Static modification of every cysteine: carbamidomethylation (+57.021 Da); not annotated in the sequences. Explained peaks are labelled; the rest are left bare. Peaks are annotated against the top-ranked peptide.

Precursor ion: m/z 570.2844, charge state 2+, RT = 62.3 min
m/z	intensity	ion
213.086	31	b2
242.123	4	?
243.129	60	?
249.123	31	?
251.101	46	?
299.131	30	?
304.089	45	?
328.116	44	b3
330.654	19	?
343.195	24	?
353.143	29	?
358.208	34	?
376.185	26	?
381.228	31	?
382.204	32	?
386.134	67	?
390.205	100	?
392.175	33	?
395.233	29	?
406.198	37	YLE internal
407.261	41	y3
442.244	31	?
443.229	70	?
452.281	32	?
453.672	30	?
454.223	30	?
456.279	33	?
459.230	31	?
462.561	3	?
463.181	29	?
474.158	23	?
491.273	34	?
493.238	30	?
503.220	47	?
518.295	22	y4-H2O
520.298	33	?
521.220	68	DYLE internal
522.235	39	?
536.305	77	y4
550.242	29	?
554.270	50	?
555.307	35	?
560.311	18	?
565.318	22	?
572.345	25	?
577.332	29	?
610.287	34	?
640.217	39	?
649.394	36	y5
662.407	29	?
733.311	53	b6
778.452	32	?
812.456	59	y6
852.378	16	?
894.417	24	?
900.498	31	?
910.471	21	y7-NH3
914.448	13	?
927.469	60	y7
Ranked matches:
1. DPDYLEFLK [99%]
Modified residues: none | Molecular formula: C54H78N10O17 | Precursor mass error: -0.3 ppm | Precursor neutral mass: 1138.554 Da | Order not shown by the fragments: D1-P2, F7-K9

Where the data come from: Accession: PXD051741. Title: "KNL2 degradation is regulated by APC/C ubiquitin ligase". This sample is of Arabidopsis thaliana origin. Experimental condition: extract: IgG bead affinity purification, in-gel tryptic digest. Enzyme used for proteolysis: trypsin. The measurements were made on maXis.